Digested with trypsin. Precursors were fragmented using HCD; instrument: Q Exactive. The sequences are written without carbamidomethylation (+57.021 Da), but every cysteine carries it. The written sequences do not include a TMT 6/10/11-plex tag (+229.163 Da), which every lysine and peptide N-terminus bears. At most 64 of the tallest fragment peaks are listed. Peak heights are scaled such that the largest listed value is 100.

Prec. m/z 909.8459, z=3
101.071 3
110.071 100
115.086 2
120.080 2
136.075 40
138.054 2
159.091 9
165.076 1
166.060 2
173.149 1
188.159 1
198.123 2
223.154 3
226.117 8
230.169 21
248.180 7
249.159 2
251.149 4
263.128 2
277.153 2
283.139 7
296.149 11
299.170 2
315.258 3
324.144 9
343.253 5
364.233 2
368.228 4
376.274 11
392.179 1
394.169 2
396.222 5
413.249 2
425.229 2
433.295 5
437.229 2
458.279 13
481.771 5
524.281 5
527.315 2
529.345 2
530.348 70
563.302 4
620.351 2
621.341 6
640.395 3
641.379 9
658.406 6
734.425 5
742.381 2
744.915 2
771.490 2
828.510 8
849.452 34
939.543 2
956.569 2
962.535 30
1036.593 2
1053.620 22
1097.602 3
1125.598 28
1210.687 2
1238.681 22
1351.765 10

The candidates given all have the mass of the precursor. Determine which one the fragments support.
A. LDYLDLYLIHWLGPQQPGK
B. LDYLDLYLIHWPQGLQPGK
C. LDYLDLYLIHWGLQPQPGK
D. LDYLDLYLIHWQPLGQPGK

It is B, LDYLDLYLIHWPQGLQPGK. Matched ions (b and y): 17 for A, 20 for B, 17 for C and 18 for D.

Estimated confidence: secure, 99%
Ion assignments:
| m/z | ion |
|---|---|
| 101.071 | imm(Q) |
| 110.071 | imm(H) |
| 136.075 | imm(Y) |
| 159.091 | imm(W) |
| 198.123 | int. PQ-CO |
| 223.154 | int. IH-CO |
| 226.117 | int. PQ |
| 230.169 | cleaved tag |
| 249.159 | int. YL-CO |
| 251.149 | int. IH |
| 277.153 | int. YL |
| 283.139 | int. PQG |
| 296.149 | int. HW-CO |
| 299.170 | int. QGL |
| 315.258 | a1 |
| 324.144 | int. HW |
| 343.253 | b1 |
| 364.233 | int. LIH |
| 376.274 | y1 |
| 392.179 | int. DYL |
| 396.222 | int. PQGL |
| 433.295 | y2 |
| 437.229 | int. IHW |
| 458.279 | b2 |
| 524.281 | int. PQGLQ |
| 527.315 | y8^2 |
| 530.348 | y3 |
| 620.351 | y9^2 |
| 621.341 | b3 |
| 640.395 | y4-H2O |
| 641.379 | y4-NH3 |
| 658.406 | y4 |
| 734.425 | b4 |
| 744.915 | b10^2 |
| 771.490 | y5 |
| 828.510 | y6 |
| 849.452 | b5 |
| 939.543 | y7-NH3 |
| 956.569 | y7 |
| 962.535 | b6 |
| 1036.593 | y8-NH3 |
| 1053.620 | y8 |
| 1097.602 | a7 |
| 1125.598 | b7 |
| 1210.687 | a8 |
| 1238.681 | b8 |
| 1351.765 | b9 |